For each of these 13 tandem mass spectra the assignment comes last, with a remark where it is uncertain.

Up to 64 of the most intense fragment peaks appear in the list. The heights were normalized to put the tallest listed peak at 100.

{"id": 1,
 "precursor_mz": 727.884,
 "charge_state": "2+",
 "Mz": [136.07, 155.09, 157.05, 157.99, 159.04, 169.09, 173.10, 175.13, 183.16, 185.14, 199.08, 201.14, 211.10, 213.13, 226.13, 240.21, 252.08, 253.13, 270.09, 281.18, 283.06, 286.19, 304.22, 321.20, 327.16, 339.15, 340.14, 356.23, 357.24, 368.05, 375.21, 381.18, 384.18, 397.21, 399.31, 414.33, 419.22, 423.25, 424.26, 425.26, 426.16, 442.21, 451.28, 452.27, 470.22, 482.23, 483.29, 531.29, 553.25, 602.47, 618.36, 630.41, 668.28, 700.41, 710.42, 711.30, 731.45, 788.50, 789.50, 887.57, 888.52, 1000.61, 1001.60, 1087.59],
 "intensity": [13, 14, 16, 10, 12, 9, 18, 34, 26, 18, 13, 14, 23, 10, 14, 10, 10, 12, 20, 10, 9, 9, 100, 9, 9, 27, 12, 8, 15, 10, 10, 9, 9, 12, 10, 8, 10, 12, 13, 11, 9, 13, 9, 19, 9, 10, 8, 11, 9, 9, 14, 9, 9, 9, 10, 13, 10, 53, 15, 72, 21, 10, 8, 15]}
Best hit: SLS[Phospho]SIVGLSGVSLR
Confidence: 70%
Also possible: S[Phospho]LSSIVGLSGVSLR, probability 30%
These differ only in where the modification sits.
Peaks accounted for (top candidate):
175.13  y1
375.21  y3
531.29  y5
618.36  y6
731.45  y7
788.50  y8
887.57  y9
1000.61  y10
1087.59  y11
201.14  b2
368.05  b3
183.16  b2-H2O
270.09  b3-H3PO4
470.22  b5-H3PO4
173.10  a2
357.24  b4-H3PO4 or y3-H2O
789.50  y8 iso1
888.52  y9 iso1

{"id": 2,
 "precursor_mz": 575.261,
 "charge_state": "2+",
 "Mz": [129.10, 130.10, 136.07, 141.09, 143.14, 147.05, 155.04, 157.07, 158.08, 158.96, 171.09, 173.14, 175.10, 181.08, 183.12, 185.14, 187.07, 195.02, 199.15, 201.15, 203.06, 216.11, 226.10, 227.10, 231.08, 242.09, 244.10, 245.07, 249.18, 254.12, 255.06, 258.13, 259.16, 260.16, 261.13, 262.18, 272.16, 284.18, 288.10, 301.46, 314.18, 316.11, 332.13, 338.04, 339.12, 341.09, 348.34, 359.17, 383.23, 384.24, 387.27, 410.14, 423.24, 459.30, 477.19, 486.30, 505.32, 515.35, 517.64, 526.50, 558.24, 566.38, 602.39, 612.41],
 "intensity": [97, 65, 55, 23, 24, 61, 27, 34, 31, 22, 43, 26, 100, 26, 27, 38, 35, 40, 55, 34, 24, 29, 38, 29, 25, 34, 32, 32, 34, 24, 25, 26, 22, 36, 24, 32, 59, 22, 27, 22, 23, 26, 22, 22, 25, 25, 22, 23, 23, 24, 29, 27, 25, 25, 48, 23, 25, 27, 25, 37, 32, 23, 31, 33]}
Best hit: unknown

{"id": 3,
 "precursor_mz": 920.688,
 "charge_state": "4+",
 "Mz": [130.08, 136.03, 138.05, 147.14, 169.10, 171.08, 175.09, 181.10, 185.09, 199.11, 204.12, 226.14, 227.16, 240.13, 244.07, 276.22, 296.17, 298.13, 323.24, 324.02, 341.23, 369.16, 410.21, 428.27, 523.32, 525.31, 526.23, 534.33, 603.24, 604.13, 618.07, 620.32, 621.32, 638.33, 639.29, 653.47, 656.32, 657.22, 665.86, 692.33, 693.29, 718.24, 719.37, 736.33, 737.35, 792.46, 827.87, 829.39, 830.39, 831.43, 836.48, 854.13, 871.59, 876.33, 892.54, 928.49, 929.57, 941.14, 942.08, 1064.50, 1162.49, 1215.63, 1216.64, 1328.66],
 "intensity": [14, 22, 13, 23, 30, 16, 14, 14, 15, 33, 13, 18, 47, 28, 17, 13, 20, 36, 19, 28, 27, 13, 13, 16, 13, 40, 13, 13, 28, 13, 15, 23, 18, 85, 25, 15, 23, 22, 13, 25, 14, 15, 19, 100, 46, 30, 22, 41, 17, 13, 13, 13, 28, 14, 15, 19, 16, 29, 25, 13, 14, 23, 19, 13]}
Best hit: unassigned

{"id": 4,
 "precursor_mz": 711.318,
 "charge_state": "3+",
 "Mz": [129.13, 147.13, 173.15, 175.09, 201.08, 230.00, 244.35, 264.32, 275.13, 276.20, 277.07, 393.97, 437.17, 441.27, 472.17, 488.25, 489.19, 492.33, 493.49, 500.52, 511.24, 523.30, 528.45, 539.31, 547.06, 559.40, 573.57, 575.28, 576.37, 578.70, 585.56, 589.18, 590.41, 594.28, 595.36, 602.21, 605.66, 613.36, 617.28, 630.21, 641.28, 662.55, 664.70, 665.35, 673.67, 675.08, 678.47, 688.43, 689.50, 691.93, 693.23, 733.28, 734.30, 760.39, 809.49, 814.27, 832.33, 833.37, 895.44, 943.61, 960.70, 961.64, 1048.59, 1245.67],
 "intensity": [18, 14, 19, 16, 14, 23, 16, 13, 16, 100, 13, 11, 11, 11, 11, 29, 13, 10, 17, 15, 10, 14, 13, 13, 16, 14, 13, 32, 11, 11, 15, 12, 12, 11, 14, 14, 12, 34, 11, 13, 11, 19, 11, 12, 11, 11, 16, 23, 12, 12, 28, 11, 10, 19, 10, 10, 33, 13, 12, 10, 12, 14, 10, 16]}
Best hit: LSQSVHHGAS[Phospho]SEGSLSPDTR
Confidence: 65%
Also possible: LSQSVHHGASSEGS[Phospho]LSPDTR, probability 15%; LSQSVHHGASS[Phospho]EGSLSPDTR, probability 15%
These differ only in where the modification sits.
Peaks accounted for (top candidate):
175.09  y1
276.20  y2
488.25  y4
575.28  y5
688.43  y6
832.33  y8
1048.59  y10
809.49  y15²⁺
201.08  b2
559.40  y11-H3PO4²⁺
691.93  y14-H3PO4²⁺
760.39  y15-H3PO4²⁺
630.21  b13-H3PO4²⁺
173.15  a2
602.21  y17³⁺ or b12-H3PO4²⁺
673.67  y19³⁺ or b14-H3PO4²⁺
489.19  y4 iso1
576.37  y5 iso1
689.50  y6 iso1
833.37  y8 iso1

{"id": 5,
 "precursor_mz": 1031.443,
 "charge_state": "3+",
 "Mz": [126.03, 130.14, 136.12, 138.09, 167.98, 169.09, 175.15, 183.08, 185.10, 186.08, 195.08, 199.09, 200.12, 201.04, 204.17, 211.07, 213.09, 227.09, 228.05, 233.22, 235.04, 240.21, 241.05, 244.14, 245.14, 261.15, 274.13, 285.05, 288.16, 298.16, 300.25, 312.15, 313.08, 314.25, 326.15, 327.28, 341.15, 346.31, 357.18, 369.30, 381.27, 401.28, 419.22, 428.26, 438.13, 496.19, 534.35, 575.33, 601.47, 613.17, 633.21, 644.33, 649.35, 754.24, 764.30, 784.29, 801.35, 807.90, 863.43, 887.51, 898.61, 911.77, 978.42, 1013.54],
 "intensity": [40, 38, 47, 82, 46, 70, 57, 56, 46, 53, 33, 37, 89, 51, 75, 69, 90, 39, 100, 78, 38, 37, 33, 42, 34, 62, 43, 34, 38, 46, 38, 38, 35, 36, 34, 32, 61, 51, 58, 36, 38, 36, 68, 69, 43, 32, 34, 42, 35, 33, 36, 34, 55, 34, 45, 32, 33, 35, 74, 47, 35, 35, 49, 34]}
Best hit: NLEAPYIPDVSSPSDTS[Phospho]NFDVDDDMLR
Confidence: 60%
Also possible: NLEAPYIPDVSSPSDT[Phospho]SNFDVDDDMLR, probability 20%; NLEAPYIPDVSS[Phospho]PSDTSNFDVDDDMLR, probability 10%
These differ only in where the modification sits.
Peaks accounted for (top candidate):
175.15  y1
288.16  y2
419.22  y3
534.35  y4
649.35  y5
764.30  y6
863.43  y7
978.42  y8
228.05  b2
357.18  b3
428.26  b4
801.35  b7
1013.54  b9
200.12  a2
136.12  Y immonium

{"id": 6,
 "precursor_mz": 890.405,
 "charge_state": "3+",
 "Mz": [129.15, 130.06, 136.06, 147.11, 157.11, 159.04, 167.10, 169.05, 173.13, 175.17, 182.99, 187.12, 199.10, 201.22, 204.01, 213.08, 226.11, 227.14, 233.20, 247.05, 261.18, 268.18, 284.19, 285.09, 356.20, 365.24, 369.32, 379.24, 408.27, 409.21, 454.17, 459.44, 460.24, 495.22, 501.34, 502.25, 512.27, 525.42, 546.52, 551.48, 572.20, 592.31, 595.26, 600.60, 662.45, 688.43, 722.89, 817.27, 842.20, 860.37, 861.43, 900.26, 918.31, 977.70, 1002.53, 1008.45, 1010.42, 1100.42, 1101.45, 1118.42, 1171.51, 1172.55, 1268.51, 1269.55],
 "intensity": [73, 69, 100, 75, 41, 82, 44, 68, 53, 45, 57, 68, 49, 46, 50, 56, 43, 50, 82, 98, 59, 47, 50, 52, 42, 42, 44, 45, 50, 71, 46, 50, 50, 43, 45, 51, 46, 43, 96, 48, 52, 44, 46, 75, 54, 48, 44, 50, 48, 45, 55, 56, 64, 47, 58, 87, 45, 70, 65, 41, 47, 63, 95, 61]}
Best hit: KY[Phospho]SNEDTLSVALPYFWEHFDK
Confidence: 90%
Also possible: KYS[Phospho]NEDTLSVALPYFWEHFDK, probability 5%
These differ only in where the modification sits.
PTMs: phosphorylation on Y2
Calculated monoisotopic mass: 2668.1887 Da
Peaks accounted for (top candidate):
147.11  y1
409.21  y3
861.43  y6
1008.45  y7
1171.51  y8
1268.51  y9
817.27  b6
918.31  b7
1118.42  b9
136.06  Y immonium
159.04  W immonium
1269.55  y9 iso1

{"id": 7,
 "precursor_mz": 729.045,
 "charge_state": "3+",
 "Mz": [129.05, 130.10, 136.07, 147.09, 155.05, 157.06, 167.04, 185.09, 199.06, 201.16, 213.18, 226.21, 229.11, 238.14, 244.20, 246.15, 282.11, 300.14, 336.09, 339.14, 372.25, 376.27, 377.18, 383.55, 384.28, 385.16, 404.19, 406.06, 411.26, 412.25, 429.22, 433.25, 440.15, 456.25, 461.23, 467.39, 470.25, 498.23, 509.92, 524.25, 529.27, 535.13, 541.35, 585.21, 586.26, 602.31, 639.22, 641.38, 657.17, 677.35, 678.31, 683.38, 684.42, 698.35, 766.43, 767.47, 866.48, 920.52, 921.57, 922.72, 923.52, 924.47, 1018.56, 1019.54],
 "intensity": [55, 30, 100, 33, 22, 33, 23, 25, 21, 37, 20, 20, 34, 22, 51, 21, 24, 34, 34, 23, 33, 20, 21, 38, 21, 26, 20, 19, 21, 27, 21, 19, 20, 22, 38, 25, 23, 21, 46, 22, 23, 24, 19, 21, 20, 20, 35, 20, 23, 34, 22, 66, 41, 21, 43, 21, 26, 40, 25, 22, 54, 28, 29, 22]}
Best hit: GVIDLAEVEAVAPGT[Phospho]PTIGAPK
Confidence: 98%
PTMs: phosphorylation on T15
Calculated monoisotopic mass: 2184.1079 Da
Peaks accounted for:
147.09  y1
244.20  y2
372.25  y4
683.38  y7
1018.56  y10
509.92  y10²⁺
157.06  b2
385.16  b4
498.23  b5
698.35  b7
766.43  y8-H3PO4
412.25  y9-H3PO4²⁺
920.52  y10-H3PO4
541.35  a6
129.05  a2 or y1-H2O
461.23  y9²⁺ or y10-H3PO4²⁺
767.47  y8-H3PO4 iso1
1019.54  y10 iso1

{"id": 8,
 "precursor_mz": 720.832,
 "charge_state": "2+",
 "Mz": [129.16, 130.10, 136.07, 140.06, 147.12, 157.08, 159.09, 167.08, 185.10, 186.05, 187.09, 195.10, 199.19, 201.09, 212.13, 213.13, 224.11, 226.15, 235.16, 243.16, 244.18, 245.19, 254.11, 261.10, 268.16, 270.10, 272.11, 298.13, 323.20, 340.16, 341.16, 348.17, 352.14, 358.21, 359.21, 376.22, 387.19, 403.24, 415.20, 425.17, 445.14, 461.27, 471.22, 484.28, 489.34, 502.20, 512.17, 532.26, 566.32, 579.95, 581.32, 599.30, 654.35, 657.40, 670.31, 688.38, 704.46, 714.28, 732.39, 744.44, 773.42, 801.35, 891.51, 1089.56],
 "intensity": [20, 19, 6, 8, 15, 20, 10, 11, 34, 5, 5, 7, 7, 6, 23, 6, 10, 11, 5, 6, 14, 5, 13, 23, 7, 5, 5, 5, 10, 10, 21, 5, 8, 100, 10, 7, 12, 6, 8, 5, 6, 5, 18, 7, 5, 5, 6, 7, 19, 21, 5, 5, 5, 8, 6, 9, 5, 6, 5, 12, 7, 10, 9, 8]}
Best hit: SPS[Phospho]PTFSWLPNK
Confidence: 95%
PTMs: phosphorylation on S3
Calculated monoisotopic mass: 1439.6486 Da
Peaks accounted for:
147.12  y1
261.10  y2
358.21  y3
471.22  y4
657.40  y5
744.44  y6
891.51  y7
1089.56  y9
185.10  b2
352.14  b3
129.16  y1-H2O
243.16  y2-H2O
244.18  y2-NH3
340.16  y3-H2O
341.16  y3-NH3
579.95  y10-H3PO4²⁺
167.08  b2-H2O
254.11  b3-H3PO4
532.26  b5-H2O
599.30  b6-H3PO4
157.08  a2
159.09  W immonium
359.21  y3 iso1

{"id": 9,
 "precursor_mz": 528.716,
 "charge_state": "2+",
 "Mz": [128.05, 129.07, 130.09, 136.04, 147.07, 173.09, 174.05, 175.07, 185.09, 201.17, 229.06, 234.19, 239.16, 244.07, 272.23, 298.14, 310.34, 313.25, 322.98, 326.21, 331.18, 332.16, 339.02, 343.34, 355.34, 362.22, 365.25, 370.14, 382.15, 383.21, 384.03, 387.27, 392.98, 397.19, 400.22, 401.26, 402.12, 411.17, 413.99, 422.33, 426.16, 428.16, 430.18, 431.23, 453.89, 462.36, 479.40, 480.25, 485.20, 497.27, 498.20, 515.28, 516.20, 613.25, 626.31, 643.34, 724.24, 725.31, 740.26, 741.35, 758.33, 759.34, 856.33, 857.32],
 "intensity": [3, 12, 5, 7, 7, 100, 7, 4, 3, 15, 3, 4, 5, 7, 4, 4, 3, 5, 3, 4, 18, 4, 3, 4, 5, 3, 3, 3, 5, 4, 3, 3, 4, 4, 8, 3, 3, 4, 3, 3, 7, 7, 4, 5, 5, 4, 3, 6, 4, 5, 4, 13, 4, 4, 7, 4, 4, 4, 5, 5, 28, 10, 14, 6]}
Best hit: SLDQDS[Phospho]PSK
Confidence: 95%
PTMs: phosphorylation on S6
Calculated monoisotopic mass: 1055.4172 Da
Peaks accounted for:
147.07  y1
234.19  y2
331.18  y3
613.25  y5
741.35  y6
856.33  y7
201.17  b2
129.07  y1-H2O
313.25  y3-H2O
400.22  y4-H3PO4
480.25  y4-H2O
515.28  y5-H3PO4
643.34  y6-H3PO4
724.24  y6-NH3
758.33  y7-H3PO4
426.16  b4-H2O
173.09  a2
401.26  y4-H3PO4 iso1
516.20  y5-H3PO4 iso1
759.34  y7-H3PO4 iso1
857.32  y7 iso1

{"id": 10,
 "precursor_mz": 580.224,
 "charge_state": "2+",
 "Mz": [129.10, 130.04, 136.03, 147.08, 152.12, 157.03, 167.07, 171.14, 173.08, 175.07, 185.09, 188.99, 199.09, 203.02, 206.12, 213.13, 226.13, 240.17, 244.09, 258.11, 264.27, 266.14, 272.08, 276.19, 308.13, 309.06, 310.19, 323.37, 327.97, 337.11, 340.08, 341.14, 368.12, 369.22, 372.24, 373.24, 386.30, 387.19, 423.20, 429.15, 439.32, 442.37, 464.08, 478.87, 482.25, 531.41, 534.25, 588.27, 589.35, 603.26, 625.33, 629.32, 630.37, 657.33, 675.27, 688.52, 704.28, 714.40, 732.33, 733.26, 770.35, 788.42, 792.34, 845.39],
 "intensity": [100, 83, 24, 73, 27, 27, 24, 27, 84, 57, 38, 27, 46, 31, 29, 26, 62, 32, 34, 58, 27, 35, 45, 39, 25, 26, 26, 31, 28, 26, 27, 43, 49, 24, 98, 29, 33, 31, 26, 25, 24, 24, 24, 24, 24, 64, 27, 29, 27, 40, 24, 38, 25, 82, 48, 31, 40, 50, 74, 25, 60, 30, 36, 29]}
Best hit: ESLES[Phospho]EEEK
Confidence: 98%
PTMs: phosphorylation on S5
Calculated monoisotopic mass: 1158.4329 Da
Peaks accounted for:
147.08  y1
276.19  y2
534.25  y4
129.10  y1-H2O
603.26  y5-H3PO4
732.33  y6-H3PO4
845.39  y7-H3PO4
423.20  y7-H3PO4²⁺
199.09  b2-H2O
657.33  b6-H3PO4
188.99  a2
531.41  precursor-H3PO4²⁺
733.26  y6-H3PO4 iso1

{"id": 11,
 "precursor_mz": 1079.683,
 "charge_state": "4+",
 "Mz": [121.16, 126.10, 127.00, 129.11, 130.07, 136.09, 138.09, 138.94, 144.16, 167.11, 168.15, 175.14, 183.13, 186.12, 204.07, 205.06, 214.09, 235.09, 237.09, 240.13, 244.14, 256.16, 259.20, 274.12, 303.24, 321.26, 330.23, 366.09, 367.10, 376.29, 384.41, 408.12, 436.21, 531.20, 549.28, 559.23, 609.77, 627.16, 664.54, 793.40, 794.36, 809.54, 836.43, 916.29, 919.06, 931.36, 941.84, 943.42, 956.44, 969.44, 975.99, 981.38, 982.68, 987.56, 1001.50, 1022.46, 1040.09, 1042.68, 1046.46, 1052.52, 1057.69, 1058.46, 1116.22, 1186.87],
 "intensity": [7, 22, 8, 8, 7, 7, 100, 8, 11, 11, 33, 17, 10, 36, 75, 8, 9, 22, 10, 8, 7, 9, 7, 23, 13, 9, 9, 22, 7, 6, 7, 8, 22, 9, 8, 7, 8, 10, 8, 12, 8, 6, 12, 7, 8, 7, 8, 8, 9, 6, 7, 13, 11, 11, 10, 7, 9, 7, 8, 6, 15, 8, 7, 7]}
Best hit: not identified

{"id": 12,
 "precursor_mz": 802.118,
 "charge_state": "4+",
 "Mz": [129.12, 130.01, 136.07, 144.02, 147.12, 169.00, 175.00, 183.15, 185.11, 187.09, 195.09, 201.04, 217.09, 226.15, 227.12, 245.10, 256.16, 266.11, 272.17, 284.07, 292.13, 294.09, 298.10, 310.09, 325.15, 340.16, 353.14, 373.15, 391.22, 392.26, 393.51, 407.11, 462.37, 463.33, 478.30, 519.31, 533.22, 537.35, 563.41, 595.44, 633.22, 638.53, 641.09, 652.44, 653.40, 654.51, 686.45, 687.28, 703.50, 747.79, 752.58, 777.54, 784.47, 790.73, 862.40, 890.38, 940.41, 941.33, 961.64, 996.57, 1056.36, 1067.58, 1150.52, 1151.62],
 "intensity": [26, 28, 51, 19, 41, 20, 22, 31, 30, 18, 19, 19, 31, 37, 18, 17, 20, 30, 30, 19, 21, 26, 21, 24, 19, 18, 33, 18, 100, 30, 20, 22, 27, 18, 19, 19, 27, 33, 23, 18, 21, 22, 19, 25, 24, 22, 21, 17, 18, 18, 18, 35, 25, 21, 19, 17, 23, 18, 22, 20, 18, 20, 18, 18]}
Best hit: unknown

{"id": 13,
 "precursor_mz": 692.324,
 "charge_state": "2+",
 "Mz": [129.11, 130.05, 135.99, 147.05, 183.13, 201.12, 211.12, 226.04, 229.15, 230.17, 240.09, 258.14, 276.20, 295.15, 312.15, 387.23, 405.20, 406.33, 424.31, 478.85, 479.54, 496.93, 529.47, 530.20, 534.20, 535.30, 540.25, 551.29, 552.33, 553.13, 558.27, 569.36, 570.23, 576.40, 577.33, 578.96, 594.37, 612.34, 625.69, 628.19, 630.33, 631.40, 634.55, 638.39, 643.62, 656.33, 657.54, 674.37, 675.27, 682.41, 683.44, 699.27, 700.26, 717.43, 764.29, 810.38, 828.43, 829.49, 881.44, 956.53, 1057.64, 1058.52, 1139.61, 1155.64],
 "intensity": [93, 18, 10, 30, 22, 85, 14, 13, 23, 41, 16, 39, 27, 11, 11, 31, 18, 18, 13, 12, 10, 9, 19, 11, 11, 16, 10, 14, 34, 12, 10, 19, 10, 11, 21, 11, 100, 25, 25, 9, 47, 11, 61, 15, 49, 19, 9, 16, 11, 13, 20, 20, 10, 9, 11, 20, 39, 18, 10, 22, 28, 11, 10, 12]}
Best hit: EEKPSEKT[Phospho]VEK
Confidence: 90%
Also possible: EEKPS[Phospho]EKTVEK, probability 5%
These differ only in where the modification sits.
PTMs: phosphorylation on T8
Calculated monoisotopic mass: 1382.6330 Da
Peaks accounted for (top candidate):
147.05  y1
276.20  y2
387.23  b3
828.43  b7
129.11  y1-H2O
258.14  y2-H2O
682.41  b6-H2O
810.38  b7-H2O
1139.61  b10-H3PO4
643.62  precursor-H3PO4²⁺
829.49  b7 iso1

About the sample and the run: The sample was sourced from Mus musculus. Instrument: Orbitrap Fusion Lumos. Fragment tolerance: 0.5 m/z.